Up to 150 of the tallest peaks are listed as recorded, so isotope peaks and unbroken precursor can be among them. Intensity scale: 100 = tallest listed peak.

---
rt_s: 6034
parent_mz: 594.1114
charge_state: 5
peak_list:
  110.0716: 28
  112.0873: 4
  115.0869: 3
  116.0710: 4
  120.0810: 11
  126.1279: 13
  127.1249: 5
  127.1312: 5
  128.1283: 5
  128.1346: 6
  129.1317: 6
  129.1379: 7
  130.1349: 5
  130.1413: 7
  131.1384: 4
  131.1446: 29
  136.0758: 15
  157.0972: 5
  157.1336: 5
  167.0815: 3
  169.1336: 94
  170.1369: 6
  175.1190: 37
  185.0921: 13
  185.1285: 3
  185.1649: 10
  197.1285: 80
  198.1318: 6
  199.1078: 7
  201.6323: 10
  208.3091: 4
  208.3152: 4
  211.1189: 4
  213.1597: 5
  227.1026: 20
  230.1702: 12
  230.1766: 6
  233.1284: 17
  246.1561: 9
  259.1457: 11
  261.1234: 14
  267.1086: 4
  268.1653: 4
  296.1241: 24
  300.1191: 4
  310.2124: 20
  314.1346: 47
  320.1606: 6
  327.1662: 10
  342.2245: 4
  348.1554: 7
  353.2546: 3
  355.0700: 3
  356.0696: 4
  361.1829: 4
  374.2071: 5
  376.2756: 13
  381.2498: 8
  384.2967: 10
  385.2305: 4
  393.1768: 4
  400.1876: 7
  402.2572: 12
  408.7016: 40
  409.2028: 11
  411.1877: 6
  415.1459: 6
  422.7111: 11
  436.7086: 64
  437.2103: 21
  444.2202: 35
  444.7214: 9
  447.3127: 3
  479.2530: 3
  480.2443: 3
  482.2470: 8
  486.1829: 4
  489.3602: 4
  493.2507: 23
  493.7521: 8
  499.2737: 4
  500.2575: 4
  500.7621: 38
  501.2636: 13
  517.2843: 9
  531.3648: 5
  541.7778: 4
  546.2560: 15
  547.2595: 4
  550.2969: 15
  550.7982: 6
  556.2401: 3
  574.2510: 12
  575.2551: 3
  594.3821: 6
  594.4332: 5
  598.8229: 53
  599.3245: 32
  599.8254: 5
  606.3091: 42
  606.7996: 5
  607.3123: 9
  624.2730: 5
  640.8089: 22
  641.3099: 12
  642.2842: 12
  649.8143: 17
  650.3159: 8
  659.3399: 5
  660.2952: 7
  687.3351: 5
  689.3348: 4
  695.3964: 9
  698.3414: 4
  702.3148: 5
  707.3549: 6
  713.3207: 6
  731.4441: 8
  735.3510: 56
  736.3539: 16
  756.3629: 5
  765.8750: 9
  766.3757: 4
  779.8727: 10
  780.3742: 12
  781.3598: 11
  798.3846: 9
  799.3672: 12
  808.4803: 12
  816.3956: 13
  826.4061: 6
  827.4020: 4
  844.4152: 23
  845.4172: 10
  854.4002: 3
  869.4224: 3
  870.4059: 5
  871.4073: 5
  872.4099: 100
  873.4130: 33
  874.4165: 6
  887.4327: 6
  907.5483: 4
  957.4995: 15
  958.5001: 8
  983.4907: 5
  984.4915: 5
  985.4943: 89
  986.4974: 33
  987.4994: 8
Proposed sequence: [+229.1629]-FNDEHIPESPYLVPVIAPSDDARR
ID confidence: 0.99
Precursor error: +2.3 ppm
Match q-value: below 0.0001
Protein: Filamin-B (FLNB, O75369)
Position in protein: 2266-2289
Neutral mass: 2965.521 Da
Residues the ladder does not order: F1-D3, E8-S9, L12-V13, P18-D20, A22-R23
Interpreted peaks:
- 175.12: y_1
- 402.26: y_3
- 201.63: y_3(2+)
- 517.28: y_4
- 259.15: y_4(2+)
- 816.40: y_7
- 408.70: y_7(2+)
- 887.43: y_8
- 444.22: y_8(2+)
- 500.76: y_9(2+)
- 550.30: y_10(2+)
- 598.82: y_11(2+)
- 606.31: b_3
- 735.35: b_4
- 872.41: b_5
- 436.71: b_5(2+)
- 985.49: b_6
- 493.25: b_6(2+)
- 541.78: b_7(2+)
- 649.81: b_9(2+)
- 698.34: b_10(2+)
- 779.87: b_11(2+)
- 385.23: y_3-NH3
- 499.27: y_4-H2O
- 500.26: y_4-NH3
- 702.31: y_6-NH3
- 798.38: y_7-H2O
- 799.37: y_7-NH3
- 400.19: y_7-NH3(2+)
- 869.42: y_8-H2O
- 870.41: y_8-NH3
- 983.49: y_9-NH3
- 854.40: b_5-H2O
- 640.81: b_9-H2O(2+)
- 689.33: b_10-H2O(2+)
- 707.35: a_4
- 844.42: a_5
- 957.50: a_6
- 157.10: internal SP-CO
- 157.13: internal IA-CO
- 167.08: internal SP-H2O
- 169.13: internal VP-CO
- 185.09: internal SP
- 185.13: internal IA
- 185.16: internal LV-CO
- 197.13: internal VP
- 199.11: internal PE-CO
- 213.16: internal LV
- 227.10: internal PE
- 233.13: internal PY-CO
- 261.12: internal PY
- 267.11: internal EH
- 296.12: internal PES-H2O
- 300.12: internal PSD
- 310.21: internal LVP
- 314.13: internal PES
- 348.16: internal SPY
- 374.21: internal PYL
- 381.25: internal PVIA
- 411.19: internal PESP
- 415.15: internal PSDD
- 486.18: internal PSDDA
- 574.25: internal PESPY
- 642.28: internal PSDDAR
- 687.34: internal PESPYL
- 110.07: imm(H)
- 112.09: imm(R-NH3)
- 120.08: imm(F)
- 136.08: imm(Y)
- 230.17: tag ion
- 126.13: reporter
- 127.12: reporter
- 127.13: reporter
- 128.13: reporter
- 128.13: reporter
- 129.13: reporter
- 129.14: reporter
- 130.13: reporter
- 130.14: reporter
- 131.14: reporter
- 131.14: reporter
- 170.14: internal VP-CO isotope
- 198.13: internal VP isotope
- 409.20: y_7(2+) isotope
- 437.21: b_5(2+) isotope
- 444.72: y_8(2+) isotope
- 493.75: b_6(2+) isotope
- 501.26: y_9(2+) isotope
- 550.80: y_10(2+) isotope
- 575.26: internal PESPY isotope
- 599.32: y_11(2+) isotope
- 599.83: y_11(2+) 2nd isotope
- 607.31: b_3 isotope
- 641.31: b_9-H2O(2+) isotope
- 650.32: b_9(2+) isotope
- 736.35: b_4 isotope
- 780.37: b_11(2+) isotope
- 845.42: a_5 isotope
- 871.41: y_8-NH3 isotope
- 873.41: b_5 isotope
- 874.42: b_5 2nd isotope
- 958.50: a_6 isotope
- 984.49: y_9-NH3 isotope
- 986.50: b_6 isotope
- 987.50: b_6 2nd isotope

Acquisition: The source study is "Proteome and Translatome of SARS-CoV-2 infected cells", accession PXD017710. Sample from Homo sapiens. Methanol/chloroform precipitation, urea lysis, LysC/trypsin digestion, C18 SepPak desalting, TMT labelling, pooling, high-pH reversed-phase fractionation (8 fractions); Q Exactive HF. Conditions of this sample: run type: fraction series; material: cells; fraction: 3. Digestion enzyme: trypsin. MS/MS on Q Exactive HF, fragmentation by HCD.